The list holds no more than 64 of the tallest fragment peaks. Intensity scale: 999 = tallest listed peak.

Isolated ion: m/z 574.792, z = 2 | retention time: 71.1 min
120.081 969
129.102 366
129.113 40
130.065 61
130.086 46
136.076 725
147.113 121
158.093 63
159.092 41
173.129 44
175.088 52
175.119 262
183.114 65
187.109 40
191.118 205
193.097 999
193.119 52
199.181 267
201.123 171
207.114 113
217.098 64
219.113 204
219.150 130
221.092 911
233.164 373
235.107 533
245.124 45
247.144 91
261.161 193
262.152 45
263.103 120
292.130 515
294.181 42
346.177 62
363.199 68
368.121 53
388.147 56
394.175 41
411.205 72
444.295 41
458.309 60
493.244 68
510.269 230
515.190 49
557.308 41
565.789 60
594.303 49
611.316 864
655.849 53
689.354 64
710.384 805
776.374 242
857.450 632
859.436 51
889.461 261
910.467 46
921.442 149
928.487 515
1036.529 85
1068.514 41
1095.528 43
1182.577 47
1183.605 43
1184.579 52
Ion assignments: y1 (175.119) | y2 (262.152) | y3 (363.199) | y4 (510.269) | y5 (611.316) | y6 (710.384) | y7 (857.450) | y8 (928.487) | b2 (221.092) | b3 (292.130) | y1-NH3 (158.093) | y2-NH3 (245.124) | y3-NH3 (346.177) | y4-NH3 (493.244) | a2 (193.097) | prec-H2O²⁺ (565.789) | int VT-CO (173.129) | int VT-H2O (183.114) | int AF-CO (191.118) | int VT (201.123) | int YA-CO (207.114) | int AF (219.113) | int FV-CO (219.150) | int YA (235.107) | int FV (247.144) | F immonium (120.081) | R immonium (129.113) | Y immonium (136.076)
Rank 1: GYAFVTFTSR
ID confidence: 99%
Modifications: none; Elemental formula: C54H77N13O15; Precursor neutral mass: 1147.569 Da

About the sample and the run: Proteolysis was carried out with trypsin. Measurements were performed with Q Exactive HF as the instrument.